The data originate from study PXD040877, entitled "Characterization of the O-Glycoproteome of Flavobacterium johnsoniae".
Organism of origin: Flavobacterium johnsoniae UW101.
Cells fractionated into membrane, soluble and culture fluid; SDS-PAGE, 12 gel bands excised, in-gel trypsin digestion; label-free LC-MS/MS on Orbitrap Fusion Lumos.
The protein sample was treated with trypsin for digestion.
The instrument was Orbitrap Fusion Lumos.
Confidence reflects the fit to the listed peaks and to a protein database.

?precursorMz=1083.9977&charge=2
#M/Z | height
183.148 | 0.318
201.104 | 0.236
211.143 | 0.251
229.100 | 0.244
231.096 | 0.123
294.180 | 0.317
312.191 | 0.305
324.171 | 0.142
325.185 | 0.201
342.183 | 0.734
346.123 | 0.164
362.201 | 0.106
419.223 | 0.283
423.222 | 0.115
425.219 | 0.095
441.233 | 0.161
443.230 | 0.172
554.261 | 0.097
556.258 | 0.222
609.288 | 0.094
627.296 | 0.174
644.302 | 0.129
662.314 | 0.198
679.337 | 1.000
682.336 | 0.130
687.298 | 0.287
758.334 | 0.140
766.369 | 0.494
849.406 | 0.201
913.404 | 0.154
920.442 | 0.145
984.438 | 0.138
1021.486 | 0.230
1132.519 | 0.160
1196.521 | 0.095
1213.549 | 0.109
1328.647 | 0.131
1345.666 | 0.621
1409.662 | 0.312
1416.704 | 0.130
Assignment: MPITEDAPVQTAM(+15.99)SPYGNTK
P(correct): 0.99
Precursor error: -7.6 ppm; Cleavages seen: 12 of 19; Source protein: UDP-glucose 4-epimerase (Fjoh_1728, A5FJ52); Protein's organism: Flavobacterium johnsoniae; Precursor neutral mass: 2165.981 Da; Residues whose order the peaks leave open: M1-P2, E5-D6, P8-V9, Q10-T11, P15-Y16, N18-K20
Labelled peaks: 362.201: y3 | 419.223: y4 | 679.337: y6 | 766.369: y7 | 913.404: y8 | 984.438: y9 | 1213.549: y11 | 1409.662: y13 | 229.100: b2 | 342.183: b3 | 443.230: b4 | 687.298: b6 | 758.334: b7 | 662.314: y6-NH3 | 849.406: y8-CH4SO | 920.442: y9-CH4SO | 1021.486: y10-CH4SO | 1196.521: y11-NH3 | 1345.666: y13-CH4SO | 1416.704: y14-CH4SO | 324.171: b3-H2O | 425.219: b4-H2O | 554.261: b5-H2O | 201.104: a2 | 183.148: int PI-CO | 211.143: int PI | 231.096: int TE | 294.180: int PIT-H2O | 312.191: int PIT | 325.185: int PVQ | 346.123: int TED | 441.233: int PITE | 556.258: int PITED | 627.296: int PITEDA | 644.302: int PVQTAM(+15.99)